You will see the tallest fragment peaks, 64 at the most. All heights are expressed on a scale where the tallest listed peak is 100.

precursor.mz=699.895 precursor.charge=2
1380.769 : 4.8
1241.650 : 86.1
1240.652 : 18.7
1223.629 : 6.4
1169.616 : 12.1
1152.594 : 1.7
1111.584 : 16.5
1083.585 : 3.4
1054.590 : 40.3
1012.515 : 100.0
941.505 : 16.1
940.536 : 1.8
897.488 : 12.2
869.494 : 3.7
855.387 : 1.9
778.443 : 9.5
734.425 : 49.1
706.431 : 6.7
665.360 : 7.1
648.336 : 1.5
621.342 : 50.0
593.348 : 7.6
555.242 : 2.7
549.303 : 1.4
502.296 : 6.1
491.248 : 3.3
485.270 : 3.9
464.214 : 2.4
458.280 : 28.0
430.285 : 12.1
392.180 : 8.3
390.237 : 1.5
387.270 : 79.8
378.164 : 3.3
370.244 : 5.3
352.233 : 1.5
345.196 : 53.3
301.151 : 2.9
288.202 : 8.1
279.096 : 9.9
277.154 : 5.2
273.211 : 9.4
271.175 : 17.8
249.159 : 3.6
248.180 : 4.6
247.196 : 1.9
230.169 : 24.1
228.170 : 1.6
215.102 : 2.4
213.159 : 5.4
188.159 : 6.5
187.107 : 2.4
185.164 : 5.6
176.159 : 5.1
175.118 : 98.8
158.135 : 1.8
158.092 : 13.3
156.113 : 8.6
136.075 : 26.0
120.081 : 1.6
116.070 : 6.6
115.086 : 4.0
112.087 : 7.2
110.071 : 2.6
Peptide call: (tmt)-DLYLYDVLR
Conf.: 99%
Modified residues: a TMT 6/10/11-plex tag on the N-terminus
Elemental formula: C63[13C]4H104N13[15N]O18
Matched intensity: 79%
Cleavages seen: 8 of 8
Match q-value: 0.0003
Peak identities:
ion	m/z
b6	1012.515
y1	175.118
y3	387.270
b1	345.196
b3	621.342
b4	734.425
y8	1054.590
b2	458.280
imm(Y)	136.075
intact tag	230.169
y2-NH3	271.175
b7	1111.584
y7	941.505
y1-NH3	158.092
b5	897.488
a2	430.285
int YD	279.096
y6	778.443
int LYD	392.180
y2	288.202
a3	593.348
imm(R-NH3)	112.087
y5	665.360
a4	706.431
y4	502.296
int VL-CO	185.164
int VL	213.159
y3-NH3	370.244
int LY	277.154
y4-NH3	485.270
a5	869.494
int LY-CO	249.159
a7	1083.585
int YDV	378.164
int LYDV	491.248
int YLYD	555.242
int DV	215.102
int DV-CO	187.107
y5-NH3	648.336
int LYL	390.237

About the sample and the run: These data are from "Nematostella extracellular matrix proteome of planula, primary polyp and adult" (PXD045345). Taxon: Nematostella vectensis. Digest: trypsin. Acquired on Q Exactive.